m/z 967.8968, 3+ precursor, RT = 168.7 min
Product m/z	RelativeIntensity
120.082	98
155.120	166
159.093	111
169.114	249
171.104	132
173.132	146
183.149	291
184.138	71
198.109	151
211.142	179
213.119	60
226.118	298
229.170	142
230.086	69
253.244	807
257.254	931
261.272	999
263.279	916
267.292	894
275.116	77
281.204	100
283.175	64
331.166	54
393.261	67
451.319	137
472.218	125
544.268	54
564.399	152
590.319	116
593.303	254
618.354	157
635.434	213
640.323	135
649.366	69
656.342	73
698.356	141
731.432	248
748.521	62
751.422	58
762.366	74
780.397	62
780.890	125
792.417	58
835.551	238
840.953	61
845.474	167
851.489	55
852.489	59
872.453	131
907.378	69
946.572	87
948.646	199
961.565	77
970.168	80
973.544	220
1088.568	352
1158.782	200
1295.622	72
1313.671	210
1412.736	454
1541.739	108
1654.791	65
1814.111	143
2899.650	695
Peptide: (tmtpro)-GAANINQDPQVM(ox)LAPLISIALK(tmtpro) (99%)
Modified residues: a TMTpro tag on the N-terminus, oxidation on M12 and a TMTpro tag on K22
Chemical formula: C117[13C]14H223N29[15N]4O37S
Theoretical neutral mass: 2900.6654 Da
Precursor mass error: +1.1 ppm
Intensity explained: 26%
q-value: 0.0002
Stretches of unproven order: G1-N4, P9-Q10, M12-A14, P15-L16
Matched peaks: 451.319 (y1+), 472.218 (internal PQVM(ox)), 564.399 (y2+), 618.354 (b4+), 635.434 (y3+), 656.342 (internal PQVM(ox)LA), 731.432 (b5+), 748.521 (y4+), 835.551 (y5+), 845.474 (b6+), 948.646 (y6+), 973.544 (b7+), 1088.568 (b8+), 1158.782 (y8+), 1313.671 (b10+), 1412.736 (b11+), 1814.111 (y14+)

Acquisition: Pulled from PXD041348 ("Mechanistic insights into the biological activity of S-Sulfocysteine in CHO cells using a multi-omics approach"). The analysed material came from Cricetulus griseus. The study examines how S-sulfocysteine, a cysteine derivative used in feeds, is taken up and metabolized by antibody-producing CHO-K1 GS cells during a fed-batch process. Cells fed cysteine or S-sulfocysteine were sampled over culture days for metabolomics and TMT-based proteomics. These runs are high-pH fractions of one TMT-multiplexed day-10 proteome sample. Conditions of this sample: run type: fraction series; strain: CHO-K1 GS; material: cells; extract: tryptic peptides, high pH reversed-phase fraction; fraction: fraction 4. Peptides were generated by digestion with trypsin. For these measurements the instrument was timsTOF Pro.